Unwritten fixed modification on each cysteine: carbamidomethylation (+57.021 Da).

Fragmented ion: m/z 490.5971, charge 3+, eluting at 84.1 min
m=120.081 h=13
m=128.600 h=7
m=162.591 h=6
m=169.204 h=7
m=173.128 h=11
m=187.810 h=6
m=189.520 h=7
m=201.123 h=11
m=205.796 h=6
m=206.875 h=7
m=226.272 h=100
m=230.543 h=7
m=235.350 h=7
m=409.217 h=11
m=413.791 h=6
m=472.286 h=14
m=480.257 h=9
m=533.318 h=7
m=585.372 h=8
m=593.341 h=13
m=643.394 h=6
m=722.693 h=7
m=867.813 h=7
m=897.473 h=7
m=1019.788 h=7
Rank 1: SLAGGATTFALAYAR
Posterior probability: 0.90
PTMs: none | Elemental formula: C66H104N18O20 | Calculated mass: 1468.7674 Da | Error: +1.4 ppm | Intensity explained: 23% | Bonds covered: 4 of 14 | Protein: Uncharacterized protein (CHLRE_01g013700v5, A8HPF4) | Position in protein: 210-224 | Organism: Chlamydomonas reinhardtii
Explained peaks: y3 at 409.217, y4 at 480.257, y5 at 593.341, b2 at 201.123, a2 at 173.128, imm. F at 120.081

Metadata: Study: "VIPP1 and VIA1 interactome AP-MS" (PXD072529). Organisms in this study: Synechocystis sp. PCC 6803 and Chlamydomonas reinhardtii. Recorded for this sample: extract: co-immunoprecipitation eluate, in-gel trypsin digest. The peptides result from digestion with trypsin. Spectra were acquired by HCD fragmentation.